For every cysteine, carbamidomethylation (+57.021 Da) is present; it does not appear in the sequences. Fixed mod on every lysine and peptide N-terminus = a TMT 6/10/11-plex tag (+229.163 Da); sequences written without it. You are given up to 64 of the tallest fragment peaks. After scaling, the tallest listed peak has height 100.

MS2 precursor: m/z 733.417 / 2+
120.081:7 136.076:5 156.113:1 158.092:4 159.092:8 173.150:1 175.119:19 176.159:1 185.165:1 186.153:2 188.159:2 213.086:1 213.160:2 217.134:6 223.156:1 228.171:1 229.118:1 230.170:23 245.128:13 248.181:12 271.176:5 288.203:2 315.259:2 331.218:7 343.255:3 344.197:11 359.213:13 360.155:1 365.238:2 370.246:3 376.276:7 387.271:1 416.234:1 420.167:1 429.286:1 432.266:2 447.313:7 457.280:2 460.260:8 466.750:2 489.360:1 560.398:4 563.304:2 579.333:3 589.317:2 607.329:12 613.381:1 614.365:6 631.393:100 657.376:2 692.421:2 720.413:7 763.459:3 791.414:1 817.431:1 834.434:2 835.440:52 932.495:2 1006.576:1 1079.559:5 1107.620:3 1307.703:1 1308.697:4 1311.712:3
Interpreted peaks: 120.081 (imm F), 158.092 (y1-NH3), 175.119 (y1), 185.165 (int(VL-CO)), 213.086 (int(DP)), 213.160 (int(VL)), 217.134 (int(PF-CO)), 229.118 (int(LD)), 230.170 (whole tag), 245.128 (int(PF)), 271.176 (y2-NH3), 288.203 (y2), 331.218 (a1), 344.197 (int(PFV)), 359.213 (b1), 360.155 (int(DPF)), 370.246 (y3-NH3), 387.271 (y3), 432.266 (a2), 457.280 (int(PFVL)), 460.260 (b2), 579.333 (a3), 589.317 (b3-H2O), 607.329 (b3), 614.365 (y5-NH3), 631.393 (y5), 692.421 (a4), 720.413 (b4), 817.431 (b5-H2O), 835.440 (b5), 932.495 (b6), 1006.576 (y8), 1079.559 (b7), 1107.620 (y9)
Best hit: ETFLDPFVLR, 99%
Elemental formula: C67[13C]4H109N14[15N]O18
Monoisotopic mass: 1464.8180 Da
Share of listed intensity explained: 80%
Source protein: Receptor-type tyrosine-protein phosphatase gamma (PTPRG, P23470)
Location: 230-239
Stretches of unproven order: none

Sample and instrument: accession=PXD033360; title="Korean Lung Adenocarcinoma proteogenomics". Species: Homo sapiens. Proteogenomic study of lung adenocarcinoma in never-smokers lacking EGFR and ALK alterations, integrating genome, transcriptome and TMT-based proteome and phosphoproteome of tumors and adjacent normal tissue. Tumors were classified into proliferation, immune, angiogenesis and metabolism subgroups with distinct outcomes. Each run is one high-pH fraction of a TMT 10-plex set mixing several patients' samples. Protease used: trypsin. Spectra were acquired by HCD fragmentation; the instrument was Q Exactive.